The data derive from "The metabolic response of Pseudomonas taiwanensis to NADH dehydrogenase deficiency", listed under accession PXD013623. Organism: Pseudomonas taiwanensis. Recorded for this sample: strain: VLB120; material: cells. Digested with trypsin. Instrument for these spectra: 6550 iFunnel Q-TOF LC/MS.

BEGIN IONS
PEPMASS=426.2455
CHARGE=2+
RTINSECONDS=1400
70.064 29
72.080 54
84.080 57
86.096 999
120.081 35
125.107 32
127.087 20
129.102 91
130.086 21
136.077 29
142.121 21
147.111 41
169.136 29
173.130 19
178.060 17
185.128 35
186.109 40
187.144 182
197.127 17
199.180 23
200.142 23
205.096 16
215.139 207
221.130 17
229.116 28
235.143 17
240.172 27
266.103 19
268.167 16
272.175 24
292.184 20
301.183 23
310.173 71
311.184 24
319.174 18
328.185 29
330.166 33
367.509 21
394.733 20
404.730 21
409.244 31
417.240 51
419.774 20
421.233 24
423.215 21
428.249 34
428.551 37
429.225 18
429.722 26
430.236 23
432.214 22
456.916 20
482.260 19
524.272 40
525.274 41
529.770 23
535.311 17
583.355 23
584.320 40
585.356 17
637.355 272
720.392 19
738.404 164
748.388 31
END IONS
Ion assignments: 147.111 = y1+; 310.173 = y2+; 409.244 = y3+; 524.272 = y4+; 637.355 = y5+; 738.404 = y6+; 215.139 = b2+; 129.102 = y1-H2O+; 130.086 = y1-NH3+; 720.392 = y6-H2O+; 197.127 = b2-H2O+; 187.144 = a2+; 417.240 = prec-H2O++; 229.116 = internal LD; 328.185 = internal LDV; 330.166 = internal TLD; 72.080 = Imm-V; 84.080 = Imm-K-NH3; 86.096 = Imm-L/I; 136.077 = Imm-Y
Matches:
* LTLDVYK, very high, 99%
PTMs: none
Formula: C40H66N8O12
Mass error: -4.2 ppm
Share of listed intensity explained: 70%
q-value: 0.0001
Species: Pseudomonas taiwanensis
Neutral mass: 850.476 Da
Residues the ladder does not order: none